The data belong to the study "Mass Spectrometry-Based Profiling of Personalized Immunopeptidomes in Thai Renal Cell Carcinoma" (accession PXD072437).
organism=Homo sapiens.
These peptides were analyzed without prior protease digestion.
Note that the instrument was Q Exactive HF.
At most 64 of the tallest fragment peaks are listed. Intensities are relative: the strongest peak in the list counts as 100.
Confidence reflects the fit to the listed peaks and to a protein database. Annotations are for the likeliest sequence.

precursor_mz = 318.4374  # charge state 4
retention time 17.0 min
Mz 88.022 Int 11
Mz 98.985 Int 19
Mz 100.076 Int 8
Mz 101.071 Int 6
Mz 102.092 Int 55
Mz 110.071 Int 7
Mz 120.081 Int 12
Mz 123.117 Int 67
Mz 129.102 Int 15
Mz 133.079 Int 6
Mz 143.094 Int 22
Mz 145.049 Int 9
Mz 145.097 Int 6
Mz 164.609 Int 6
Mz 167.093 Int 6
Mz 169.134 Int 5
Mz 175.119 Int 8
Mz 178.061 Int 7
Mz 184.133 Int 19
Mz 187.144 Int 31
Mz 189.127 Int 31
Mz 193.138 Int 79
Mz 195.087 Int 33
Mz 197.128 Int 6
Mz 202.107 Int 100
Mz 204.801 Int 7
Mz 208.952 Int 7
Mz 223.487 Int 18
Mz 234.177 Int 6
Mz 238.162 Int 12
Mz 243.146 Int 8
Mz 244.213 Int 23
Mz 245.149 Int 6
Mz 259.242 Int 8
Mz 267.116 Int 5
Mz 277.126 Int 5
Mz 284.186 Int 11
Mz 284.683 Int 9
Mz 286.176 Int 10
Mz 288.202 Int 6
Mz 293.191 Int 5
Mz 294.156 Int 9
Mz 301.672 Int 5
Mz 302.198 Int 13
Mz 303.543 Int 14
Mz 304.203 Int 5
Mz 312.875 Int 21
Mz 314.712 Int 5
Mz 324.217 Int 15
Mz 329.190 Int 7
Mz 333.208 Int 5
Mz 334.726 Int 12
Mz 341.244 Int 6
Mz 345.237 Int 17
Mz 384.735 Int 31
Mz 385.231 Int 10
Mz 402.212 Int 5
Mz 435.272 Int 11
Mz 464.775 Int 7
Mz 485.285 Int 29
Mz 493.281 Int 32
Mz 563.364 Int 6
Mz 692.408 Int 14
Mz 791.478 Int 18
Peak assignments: y8 2+ = 493.28, y6 = 791.48, y5 = 692.41, imm. F = 120.08, y3 = 435.27, b3 = 286.18, y1 = 175.12, y7 2+ = 464.78, y8 3+ = 329.19, imm. H = 110.07, y2 = 288.20, a2 = 145.10, y4 = 563.36
Top candidate: ATIGHVEKFLR
ID confidence: 0.90
Mass error: +0.9 ppm
Share of listed intensity explained: 14%
Bonds covered: 8 of 10
Protein match: Polycomb group RING finger protein 6 (PCGF6, Q9BYE7)
Protein positions: 283-293
Order not fixed by the main ion series: A1-I3